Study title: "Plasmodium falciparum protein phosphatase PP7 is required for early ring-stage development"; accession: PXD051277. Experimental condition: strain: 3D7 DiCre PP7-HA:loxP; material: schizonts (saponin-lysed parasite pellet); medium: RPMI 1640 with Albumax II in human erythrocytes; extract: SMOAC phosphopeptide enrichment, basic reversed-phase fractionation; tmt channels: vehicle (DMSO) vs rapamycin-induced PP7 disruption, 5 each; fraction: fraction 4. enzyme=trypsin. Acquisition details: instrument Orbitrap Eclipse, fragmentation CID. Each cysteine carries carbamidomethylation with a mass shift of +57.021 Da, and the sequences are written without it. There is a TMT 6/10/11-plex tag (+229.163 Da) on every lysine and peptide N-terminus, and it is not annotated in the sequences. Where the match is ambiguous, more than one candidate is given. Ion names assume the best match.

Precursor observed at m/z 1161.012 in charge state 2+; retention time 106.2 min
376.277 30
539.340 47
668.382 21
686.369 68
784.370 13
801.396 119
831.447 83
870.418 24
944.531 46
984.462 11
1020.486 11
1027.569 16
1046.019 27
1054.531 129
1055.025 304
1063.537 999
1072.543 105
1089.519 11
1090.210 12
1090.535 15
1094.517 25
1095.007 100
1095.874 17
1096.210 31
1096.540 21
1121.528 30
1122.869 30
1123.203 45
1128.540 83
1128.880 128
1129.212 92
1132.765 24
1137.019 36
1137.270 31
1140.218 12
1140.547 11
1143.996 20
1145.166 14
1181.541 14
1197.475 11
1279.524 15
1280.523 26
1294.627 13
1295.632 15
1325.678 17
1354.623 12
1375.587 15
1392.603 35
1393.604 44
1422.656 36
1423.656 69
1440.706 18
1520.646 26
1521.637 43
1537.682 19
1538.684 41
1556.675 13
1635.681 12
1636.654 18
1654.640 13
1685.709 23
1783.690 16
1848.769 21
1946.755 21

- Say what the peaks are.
  376.28  y1+ +K
539.34  y2+ +Y
668.38  y3+ +E
831.45  y4+ +Y
944.53  y5+ +I
686.37  b4+
801.40  b5+ +D
1027.57  y6-H3PO4+
1422.66  y9-H3PO4+
1537.68  y10-H3PO4+
784.37  b5-NH3+
870.42  b6-H3PO4+
984.46  b7-H3PO4+
1279.52  b9-H3PO4+
1392.60  b10-H3PO4+
1393.60  b10-H3PO4+ isotope

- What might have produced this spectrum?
  1. LNNDDS(ph)NNT(ph)IYEYK - 0.99